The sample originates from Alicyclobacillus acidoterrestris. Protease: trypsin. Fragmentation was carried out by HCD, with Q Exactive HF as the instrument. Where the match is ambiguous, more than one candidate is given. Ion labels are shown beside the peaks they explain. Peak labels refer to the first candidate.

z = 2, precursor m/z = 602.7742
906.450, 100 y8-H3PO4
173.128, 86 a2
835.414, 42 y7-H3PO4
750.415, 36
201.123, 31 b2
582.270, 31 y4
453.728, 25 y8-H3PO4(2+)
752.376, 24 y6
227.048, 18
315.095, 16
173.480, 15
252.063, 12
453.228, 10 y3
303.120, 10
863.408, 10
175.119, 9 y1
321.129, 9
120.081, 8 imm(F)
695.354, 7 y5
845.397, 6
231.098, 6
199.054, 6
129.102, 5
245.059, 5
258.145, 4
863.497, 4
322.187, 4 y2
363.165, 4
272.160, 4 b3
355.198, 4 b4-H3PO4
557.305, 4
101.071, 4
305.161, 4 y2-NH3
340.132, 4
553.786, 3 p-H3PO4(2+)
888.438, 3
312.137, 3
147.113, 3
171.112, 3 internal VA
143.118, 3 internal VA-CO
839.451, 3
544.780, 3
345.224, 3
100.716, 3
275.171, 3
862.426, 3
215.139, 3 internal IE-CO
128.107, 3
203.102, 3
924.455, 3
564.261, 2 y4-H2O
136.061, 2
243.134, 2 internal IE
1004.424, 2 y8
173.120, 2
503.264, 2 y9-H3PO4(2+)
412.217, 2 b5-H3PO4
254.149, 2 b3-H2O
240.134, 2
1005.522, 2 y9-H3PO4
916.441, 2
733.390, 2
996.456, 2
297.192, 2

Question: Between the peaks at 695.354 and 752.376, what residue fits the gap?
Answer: That is a gap of 57.022, so it matches glycine (G) (residue mass 57.021).

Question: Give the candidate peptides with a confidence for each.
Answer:
1. TVAT[Phospho]GIEMFR [almost certain, 99%]

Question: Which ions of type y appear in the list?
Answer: y1, y2, y3, y4, y5, y6 and y8.

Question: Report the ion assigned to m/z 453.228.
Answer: The identity of the m/z 453.228 peak is y3: the last 3 residues (MFR), charge 1+.

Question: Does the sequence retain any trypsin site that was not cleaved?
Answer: No site was missed.

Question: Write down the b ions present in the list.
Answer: b2 and b3.